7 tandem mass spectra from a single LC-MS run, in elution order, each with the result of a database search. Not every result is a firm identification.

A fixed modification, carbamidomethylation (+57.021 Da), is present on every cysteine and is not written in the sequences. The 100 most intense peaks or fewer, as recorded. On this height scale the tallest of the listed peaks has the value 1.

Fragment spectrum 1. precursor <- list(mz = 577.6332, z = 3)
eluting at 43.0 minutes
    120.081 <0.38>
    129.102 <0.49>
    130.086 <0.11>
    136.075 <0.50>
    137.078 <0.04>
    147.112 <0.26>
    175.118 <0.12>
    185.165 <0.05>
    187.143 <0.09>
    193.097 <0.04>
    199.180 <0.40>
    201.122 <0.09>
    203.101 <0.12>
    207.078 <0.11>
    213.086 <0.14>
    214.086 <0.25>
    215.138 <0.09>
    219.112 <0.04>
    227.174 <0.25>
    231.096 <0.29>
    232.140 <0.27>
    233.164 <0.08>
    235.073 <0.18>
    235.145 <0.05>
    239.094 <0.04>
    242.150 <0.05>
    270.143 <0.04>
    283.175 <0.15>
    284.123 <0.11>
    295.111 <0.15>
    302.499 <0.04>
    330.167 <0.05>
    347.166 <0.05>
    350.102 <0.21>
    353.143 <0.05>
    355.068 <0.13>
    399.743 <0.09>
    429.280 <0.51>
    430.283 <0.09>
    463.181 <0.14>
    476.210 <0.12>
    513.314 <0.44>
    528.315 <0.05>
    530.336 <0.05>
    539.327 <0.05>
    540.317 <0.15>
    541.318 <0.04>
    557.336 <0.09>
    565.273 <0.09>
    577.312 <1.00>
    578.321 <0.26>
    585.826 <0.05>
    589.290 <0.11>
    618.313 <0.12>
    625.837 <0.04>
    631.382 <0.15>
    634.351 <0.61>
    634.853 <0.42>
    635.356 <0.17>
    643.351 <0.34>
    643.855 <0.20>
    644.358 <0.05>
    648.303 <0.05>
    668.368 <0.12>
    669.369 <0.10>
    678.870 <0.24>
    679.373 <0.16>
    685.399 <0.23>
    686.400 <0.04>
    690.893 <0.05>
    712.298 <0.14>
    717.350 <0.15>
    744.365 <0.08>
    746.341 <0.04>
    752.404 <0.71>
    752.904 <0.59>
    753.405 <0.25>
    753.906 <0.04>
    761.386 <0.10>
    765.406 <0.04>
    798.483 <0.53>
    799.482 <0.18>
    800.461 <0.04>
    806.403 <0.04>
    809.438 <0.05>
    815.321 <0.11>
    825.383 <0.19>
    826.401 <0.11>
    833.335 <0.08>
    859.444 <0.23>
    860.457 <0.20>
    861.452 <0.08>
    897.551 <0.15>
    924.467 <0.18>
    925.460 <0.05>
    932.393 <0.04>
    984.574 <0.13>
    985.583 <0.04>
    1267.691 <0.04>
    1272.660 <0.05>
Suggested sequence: M[+15.9949]SDLPDASVLQQPGKK selected as M+1 (confidence 0.99)
Bond coverage: 12 of 15
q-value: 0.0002
Residues whose order the peaks leave open: M1-S2, P13-K15
Explained peaks:
ion	m/z
y1-H2O	129.102
y1-NH3	130.086
y1	147.112
a2	207.078
b2	235.073
internal-PGK	283.175
internal-PDA	284.123
b3	350.102
y7(2+)	399.743
y4	429.280
y4+i	430.283
b4	463.181
y10(2+)	528.315
y5-NH3	540.317
y5-NH3+i	541.318
y5	557.336
y11(2+)	585.826
y12-NH3(2+)	625.837
y12(2+)	634.351
y12(2+)+i	634.853
y12(2+)+2i	635.356
y6-NH3	668.368
y6-NH3+i	669.369
y6	685.399
y6+i	686.400
y13(2+)	690.893
y7	798.483
y7+i	799.482
b8-H2O	815.321
b8	833.335
y8	897.551
b9	932.393
y9	984.574
y9+i	985.583
y12	1267.691

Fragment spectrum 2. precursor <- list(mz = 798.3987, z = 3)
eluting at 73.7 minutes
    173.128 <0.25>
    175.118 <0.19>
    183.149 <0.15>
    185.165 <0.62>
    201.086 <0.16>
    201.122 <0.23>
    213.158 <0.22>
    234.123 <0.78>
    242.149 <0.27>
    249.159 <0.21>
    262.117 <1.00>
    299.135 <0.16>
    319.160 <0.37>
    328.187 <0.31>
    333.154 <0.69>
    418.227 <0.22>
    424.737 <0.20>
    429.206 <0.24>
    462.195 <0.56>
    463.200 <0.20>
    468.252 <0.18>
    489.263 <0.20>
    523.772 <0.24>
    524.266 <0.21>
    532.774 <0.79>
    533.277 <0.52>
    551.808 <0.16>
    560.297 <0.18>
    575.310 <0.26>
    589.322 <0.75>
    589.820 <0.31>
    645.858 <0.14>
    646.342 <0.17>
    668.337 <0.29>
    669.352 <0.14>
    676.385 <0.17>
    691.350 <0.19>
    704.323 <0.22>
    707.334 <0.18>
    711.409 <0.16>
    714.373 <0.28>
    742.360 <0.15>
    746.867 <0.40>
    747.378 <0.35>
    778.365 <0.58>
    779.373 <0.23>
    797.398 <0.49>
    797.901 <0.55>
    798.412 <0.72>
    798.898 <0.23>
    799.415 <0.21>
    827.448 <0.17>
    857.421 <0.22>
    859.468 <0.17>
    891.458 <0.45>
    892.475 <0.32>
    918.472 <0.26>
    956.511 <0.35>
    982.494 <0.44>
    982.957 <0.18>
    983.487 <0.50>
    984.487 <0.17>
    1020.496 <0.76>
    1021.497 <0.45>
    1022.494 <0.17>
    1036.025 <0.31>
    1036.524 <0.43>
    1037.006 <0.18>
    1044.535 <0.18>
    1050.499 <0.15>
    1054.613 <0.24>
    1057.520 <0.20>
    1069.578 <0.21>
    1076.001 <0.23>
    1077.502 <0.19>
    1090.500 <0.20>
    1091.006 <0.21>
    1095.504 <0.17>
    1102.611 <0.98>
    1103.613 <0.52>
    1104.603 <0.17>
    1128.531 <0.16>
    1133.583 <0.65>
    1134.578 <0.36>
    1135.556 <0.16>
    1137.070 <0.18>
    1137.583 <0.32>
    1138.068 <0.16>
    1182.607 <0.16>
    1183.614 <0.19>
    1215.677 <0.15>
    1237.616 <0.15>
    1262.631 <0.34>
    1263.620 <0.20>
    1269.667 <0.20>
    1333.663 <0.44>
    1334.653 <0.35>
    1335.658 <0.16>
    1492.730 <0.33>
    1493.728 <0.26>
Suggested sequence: VIDVEDEVPIFHQSSYEASVK selected as M+2 (confidence 0.55)
Explained peaks:
ion	m/z
a2	185.165
b2	213.158
b3	328.187
y13(2+)	746.867
y17(2+)	982.957
y10	1135.556
y13	1492.730
y13+i	1493.728

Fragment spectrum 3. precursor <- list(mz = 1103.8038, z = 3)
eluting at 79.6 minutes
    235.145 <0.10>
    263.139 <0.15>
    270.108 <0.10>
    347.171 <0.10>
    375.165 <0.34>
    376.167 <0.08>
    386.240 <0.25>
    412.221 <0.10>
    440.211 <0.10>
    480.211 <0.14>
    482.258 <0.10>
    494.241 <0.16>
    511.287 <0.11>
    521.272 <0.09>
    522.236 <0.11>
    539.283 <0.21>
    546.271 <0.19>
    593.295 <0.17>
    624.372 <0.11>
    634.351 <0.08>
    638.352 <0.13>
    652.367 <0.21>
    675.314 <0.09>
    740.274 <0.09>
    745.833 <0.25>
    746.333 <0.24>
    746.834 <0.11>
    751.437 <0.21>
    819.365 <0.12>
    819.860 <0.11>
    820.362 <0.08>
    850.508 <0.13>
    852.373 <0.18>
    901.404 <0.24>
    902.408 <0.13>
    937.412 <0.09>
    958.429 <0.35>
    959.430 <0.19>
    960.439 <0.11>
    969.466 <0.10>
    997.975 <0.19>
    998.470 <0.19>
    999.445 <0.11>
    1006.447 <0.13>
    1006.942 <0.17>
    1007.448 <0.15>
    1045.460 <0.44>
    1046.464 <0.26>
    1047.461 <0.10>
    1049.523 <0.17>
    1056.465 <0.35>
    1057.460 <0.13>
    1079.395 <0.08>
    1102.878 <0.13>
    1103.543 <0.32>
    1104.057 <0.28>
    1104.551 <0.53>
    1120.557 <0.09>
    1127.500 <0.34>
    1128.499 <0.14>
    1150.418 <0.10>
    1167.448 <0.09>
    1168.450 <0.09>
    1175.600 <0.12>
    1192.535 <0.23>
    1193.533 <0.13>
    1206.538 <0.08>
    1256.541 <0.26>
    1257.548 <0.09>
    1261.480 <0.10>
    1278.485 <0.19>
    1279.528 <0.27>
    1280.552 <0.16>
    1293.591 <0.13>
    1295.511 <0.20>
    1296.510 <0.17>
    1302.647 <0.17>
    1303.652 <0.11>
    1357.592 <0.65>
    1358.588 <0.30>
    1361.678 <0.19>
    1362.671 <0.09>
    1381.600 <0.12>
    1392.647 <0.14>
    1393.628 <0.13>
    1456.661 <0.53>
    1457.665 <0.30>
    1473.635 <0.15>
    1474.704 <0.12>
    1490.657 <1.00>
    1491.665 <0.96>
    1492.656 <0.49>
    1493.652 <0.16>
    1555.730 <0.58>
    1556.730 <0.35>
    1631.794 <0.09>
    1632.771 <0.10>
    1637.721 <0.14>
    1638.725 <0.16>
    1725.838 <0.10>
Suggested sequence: DGFM[+15.9949]CLNNQAGAPNYFPNSFSGPEECPAAK selected as M+3 (confidence 0.98)
Bond coverage: 12 of 29
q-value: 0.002
Residues whose order the peaks leave open: D1-L6, N7-A10, G11-A12, P13-Y15, P17-S19, P23-E24, P27-K30
Explained peaks:
ion	m/z
internal-PNY	375.165
internal-PNY+i	376.167
y4	386.240
internal-PNYF	522.236
y5	546.271
y6	675.314
b6	740.274
y14(2+)	745.833
y14(2+)+i	746.333
y14(2+)+2i	746.834
y15(2+)	819.365
y15(2+)+i	819.860
y15(2+)+2i	820.362
y8	901.404
y8+i	902.408
y9	958.429
y9+i	959.430
y9+2i	960.439
y18(2+)	1006.447
y18(2+)+i	1006.942
y18(2+)+2i	1007.448
y10	1045.460
y10+i	1046.464
y10+2i	1047.461
b9-NH3	1079.395
b10-NH3	1150.418
b10	1167.448
b10+i	1168.450
y11	1192.535
y11+i	1193.533
b12-NH3	1278.485
b12	1295.511
b12+i	1296.510
y14-NH3	1473.635
y14	1490.657
y14+i	1491.665
y14+2i	1492.656
y14+3i	1493.652
y15	1637.721
y15+i	1638.725

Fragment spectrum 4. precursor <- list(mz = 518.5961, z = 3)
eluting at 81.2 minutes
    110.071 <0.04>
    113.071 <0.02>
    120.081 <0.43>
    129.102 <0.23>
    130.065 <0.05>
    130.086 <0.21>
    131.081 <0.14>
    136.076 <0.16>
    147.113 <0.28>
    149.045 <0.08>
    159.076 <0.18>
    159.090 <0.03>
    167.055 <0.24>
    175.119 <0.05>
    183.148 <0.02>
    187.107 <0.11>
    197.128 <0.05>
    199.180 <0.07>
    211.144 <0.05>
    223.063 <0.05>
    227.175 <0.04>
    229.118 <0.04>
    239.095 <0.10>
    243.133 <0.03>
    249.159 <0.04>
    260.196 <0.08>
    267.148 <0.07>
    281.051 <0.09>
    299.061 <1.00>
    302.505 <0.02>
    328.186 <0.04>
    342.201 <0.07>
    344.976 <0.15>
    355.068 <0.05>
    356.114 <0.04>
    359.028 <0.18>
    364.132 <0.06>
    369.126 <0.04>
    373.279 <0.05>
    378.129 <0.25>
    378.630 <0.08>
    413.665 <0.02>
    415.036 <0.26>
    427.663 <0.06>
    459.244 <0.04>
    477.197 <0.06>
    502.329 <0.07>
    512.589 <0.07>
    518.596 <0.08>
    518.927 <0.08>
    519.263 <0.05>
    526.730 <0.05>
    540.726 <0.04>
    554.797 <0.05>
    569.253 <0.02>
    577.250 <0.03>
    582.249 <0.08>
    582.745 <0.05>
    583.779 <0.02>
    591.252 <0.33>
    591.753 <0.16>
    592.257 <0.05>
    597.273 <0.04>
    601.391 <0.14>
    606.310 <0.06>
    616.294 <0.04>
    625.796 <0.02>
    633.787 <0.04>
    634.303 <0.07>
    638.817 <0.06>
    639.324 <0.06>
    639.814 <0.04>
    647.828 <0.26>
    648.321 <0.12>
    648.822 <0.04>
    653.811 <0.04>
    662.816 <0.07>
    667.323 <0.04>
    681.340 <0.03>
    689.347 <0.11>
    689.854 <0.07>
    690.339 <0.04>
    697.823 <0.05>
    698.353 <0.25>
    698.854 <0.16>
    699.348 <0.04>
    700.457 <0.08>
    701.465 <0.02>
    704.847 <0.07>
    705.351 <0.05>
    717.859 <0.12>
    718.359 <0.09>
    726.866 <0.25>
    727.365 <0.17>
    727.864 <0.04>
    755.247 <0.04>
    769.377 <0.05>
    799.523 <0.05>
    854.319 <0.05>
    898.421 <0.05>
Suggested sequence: TGTGEAAEVVVELIK, carrying a calcium ion in place of two protons (+37.947 Da) at an undetermined site (confidence 0.90)
Explained peaks:
ion	m/z
y1-H2O	129.102
y1-NH3	130.086
a2	131.081
y1	147.113
b2	159.076
y2	260.196
internal-VVE	328.186
internal-VEL	342.201
y3	373.279
precursor-H2O(3+)	512.589
precursor(3+)	518.596
precursor(3+)+i	518.927
precursor(3+)+2i	519.263
y10(2+)	554.797
y5	601.391
y12-H2O(2+)	638.817
y12-NH3(2+)	639.324
y12(2+)	647.828
y13-H2O(2+)	689.347
y13-H2O(2+)+i	689.854
y13(2+)	698.353
y13(2+)+i	698.854
y6	700.457
y6+i	701.465
y14-H2O(2+)	717.859
y14-H2O(2+)+i	718.359
y14(2+)	726.866
y14(2+)+i	727.365
y14(2+)+2i	727.864
b8	755.247
y7	799.523
b9	854.319

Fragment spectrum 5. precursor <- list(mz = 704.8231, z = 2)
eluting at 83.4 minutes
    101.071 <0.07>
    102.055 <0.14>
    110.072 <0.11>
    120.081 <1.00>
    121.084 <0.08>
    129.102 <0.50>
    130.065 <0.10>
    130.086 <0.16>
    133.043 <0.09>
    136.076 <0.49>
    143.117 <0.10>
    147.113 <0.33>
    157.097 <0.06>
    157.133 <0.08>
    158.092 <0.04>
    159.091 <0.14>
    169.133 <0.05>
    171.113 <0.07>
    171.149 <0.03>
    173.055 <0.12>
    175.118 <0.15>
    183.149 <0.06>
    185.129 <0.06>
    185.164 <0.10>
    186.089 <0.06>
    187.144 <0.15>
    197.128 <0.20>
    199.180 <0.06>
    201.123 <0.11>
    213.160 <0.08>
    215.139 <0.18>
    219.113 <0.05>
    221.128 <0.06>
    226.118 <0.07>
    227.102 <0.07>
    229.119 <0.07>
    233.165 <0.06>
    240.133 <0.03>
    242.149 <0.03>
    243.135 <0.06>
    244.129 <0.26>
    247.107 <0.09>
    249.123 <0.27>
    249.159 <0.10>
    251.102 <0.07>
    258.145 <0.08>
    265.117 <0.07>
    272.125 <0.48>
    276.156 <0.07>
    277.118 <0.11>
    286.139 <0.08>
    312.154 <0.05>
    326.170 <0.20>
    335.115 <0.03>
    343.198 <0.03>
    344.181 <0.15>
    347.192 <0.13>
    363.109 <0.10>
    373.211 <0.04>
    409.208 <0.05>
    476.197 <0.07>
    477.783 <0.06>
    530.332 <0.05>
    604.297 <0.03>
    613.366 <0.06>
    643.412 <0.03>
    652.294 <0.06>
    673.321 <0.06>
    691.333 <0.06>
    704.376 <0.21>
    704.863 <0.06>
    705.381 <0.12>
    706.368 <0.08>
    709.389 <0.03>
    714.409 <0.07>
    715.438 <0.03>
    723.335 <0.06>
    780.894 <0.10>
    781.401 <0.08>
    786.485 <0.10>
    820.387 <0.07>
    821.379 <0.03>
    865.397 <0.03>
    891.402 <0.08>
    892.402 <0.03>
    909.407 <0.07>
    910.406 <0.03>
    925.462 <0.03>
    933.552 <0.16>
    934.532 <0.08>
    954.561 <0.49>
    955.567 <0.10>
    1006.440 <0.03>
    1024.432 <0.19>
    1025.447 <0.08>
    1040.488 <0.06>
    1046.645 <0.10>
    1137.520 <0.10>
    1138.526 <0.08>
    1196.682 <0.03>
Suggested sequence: DGVIDWASW[+31.9898]AEK (confidence 0.50); DGVIDW[+31.9898]ASWAEK (confidence 0.30)
Explained peaks (top candidate):
ion	m/z
immonium E	102.055
y1-H2O	129.102
y1-NH3	130.086
y1	147.113
immonium W	159.091
b2	173.055
a3	244.129
y2-H2O	258.145
b3	272.125
y2	276.156
y3	347.192
y5	652.294
y6	723.335
y7-H2O	891.402
y7-H2O+i	892.402
y7	909.407
y7+i	910.406
y8	1024.432
y9	1137.520
y9+i	1138.526

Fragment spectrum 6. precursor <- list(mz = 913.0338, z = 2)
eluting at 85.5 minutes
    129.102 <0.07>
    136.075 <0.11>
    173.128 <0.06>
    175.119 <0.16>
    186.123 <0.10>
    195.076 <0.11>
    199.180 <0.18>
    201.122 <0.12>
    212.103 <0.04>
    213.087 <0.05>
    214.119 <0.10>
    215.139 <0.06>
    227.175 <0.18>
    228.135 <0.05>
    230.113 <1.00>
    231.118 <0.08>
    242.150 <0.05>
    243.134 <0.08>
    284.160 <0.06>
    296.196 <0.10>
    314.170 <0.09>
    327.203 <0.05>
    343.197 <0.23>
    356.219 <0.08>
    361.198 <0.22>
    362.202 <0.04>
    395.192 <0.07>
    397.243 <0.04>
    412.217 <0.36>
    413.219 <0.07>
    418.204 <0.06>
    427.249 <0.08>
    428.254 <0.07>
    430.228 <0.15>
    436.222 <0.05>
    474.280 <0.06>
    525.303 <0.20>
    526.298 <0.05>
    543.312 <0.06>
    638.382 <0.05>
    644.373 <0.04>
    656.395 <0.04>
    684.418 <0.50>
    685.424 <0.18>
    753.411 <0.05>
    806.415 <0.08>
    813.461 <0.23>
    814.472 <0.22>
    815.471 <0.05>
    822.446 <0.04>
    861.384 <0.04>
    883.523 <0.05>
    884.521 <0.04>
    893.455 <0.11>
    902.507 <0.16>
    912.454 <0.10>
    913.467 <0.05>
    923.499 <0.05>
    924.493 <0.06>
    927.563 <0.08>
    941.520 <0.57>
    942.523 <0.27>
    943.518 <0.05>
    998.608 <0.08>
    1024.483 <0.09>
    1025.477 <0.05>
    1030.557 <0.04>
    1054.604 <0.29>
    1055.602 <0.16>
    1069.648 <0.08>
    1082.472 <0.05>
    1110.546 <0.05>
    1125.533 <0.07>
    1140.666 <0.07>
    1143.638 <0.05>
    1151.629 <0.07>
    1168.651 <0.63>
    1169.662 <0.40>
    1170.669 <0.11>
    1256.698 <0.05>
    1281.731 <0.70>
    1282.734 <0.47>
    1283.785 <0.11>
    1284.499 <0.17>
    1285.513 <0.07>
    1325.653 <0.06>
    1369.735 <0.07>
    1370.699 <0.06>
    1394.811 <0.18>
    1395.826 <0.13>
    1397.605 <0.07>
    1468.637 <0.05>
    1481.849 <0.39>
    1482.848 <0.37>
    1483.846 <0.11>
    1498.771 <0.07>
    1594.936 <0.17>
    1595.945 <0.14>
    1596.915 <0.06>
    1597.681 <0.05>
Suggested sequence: TQISILNIQEPLIWR selected as M+1 (confidence 0.90)
Bond coverage: 12 of 14
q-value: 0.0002
Residues whose order the peaks leave open: T1-Q2, P11-L12
Explained peaks:
ion	m/z
internal-IS-CO	173.128
y1	175.119
internal-IL-CO	199.180
internal-IS	201.122
b2-H2O	212.103
b2-NH3	213.087
internal-IL	227.175
internal-LN	228.135
b2	230.113
b2+i	231.118
internal-QI	242.150
b3	343.197
y2	361.198
y2+i	362.202
b4-H2O	412.217
b4-H2O+i	413.219
b4	430.228
y3	474.280
b5-H2O	525.303
b5	543.312
b6-H2O	638.382
b6	656.395
y5	684.418
y5+i	685.424
b7-NH3	753.411
y6	813.461
y6+i	814.472
y6+2i	815.471
b8	883.523
b8+i	884.521
y7-NH3	924.493
y7	941.520
y7+i	942.523
y7+2i	943.518
y8	1054.604
y8+i	1055.602
y9-NH3	1151.629
y9	1168.651
y9+i	1169.662
y9+2i	1170.669
y10	1281.731
y10+i	1282.734
y11	1394.811
y11+i	1395.826
y12	1481.849
y12+i	1482.848
y12+2i	1483.846
y13	1594.936
y13+i	1595.945

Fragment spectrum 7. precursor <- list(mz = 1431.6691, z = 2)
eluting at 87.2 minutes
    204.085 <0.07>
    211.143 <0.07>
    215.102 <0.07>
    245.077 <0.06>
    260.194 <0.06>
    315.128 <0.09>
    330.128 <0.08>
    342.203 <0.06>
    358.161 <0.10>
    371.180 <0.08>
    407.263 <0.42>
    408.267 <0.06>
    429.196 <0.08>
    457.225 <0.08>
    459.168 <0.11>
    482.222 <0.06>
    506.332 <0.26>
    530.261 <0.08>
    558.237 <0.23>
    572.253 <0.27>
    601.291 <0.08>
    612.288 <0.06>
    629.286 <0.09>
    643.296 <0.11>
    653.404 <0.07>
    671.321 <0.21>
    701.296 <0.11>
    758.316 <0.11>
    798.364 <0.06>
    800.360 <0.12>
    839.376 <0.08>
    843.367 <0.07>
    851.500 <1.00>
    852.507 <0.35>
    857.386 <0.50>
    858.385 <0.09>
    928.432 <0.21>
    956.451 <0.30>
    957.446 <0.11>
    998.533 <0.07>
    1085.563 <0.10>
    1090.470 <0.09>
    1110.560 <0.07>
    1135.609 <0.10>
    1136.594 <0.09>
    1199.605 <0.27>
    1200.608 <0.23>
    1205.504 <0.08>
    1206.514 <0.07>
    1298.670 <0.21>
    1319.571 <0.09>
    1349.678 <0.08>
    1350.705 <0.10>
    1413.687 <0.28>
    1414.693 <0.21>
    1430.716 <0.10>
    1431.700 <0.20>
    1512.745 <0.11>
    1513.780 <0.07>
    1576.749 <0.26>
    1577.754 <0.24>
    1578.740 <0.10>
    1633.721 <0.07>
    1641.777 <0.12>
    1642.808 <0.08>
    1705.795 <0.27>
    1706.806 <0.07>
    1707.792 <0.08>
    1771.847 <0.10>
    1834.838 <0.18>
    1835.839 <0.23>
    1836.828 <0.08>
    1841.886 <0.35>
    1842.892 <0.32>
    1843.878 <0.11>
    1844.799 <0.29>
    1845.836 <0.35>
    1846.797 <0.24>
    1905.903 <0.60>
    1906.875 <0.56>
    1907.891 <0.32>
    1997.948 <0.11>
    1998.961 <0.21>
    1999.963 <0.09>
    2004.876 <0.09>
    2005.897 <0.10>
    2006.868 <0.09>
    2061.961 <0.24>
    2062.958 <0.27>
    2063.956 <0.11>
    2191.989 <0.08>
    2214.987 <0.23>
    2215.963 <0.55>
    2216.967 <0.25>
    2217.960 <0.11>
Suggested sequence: VDVDELEGVAEEYDVNSM[+15.9949]PTFVFIK selected as M+1 (confidence 0.99)
Bond coverage: 20 of 24
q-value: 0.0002
Residues whose order the peaks leave open: V1-D2, V3-D4, P19-T20, I24-K25
Explained peaks:
ion	m/z
b2	215.102
internal-DE	245.077
y2	260.194
internal-DVD	330.128
internal-DEL	358.161
y3	407.263
y3+i	408.267
b4	429.196
internal-VDEL	457.225
internal-DVDE	459.168
y4	506.332
b5	558.237
y5	653.404
b6	671.321
b7	800.360
b8-H2O	839.376
y7	851.500
y7+i	852.507
b8	857.386
b8+i	858.385
b9	956.451
y8	998.533
y9	1085.563
y10-CH4SO	1135.609
y10	1199.605
y10+i	1200.608
y11	1298.670
y12	1413.687
y12+i	1414.693
y13	1576.749
y13+i	1577.754
y14	1705.795
y14+i	1706.806
y15	1834.838
y15+i	1835.839
y15+2i	1836.828
y16-CH4SO	1841.886
y16-CH4SO+i	1842.892
b17-NH3	1846.797
y16	1905.903
y18	2061.961
y18+i	2062.958
y18+2i	2063.956

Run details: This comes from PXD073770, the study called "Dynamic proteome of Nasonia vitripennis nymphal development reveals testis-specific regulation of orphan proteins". The sample was taken from Nasonia vitripennis. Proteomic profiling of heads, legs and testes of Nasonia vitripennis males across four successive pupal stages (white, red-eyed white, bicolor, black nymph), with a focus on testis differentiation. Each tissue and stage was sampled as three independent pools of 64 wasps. Proteolysis: trypsin. Analysis was carried out on Q Exactive HF.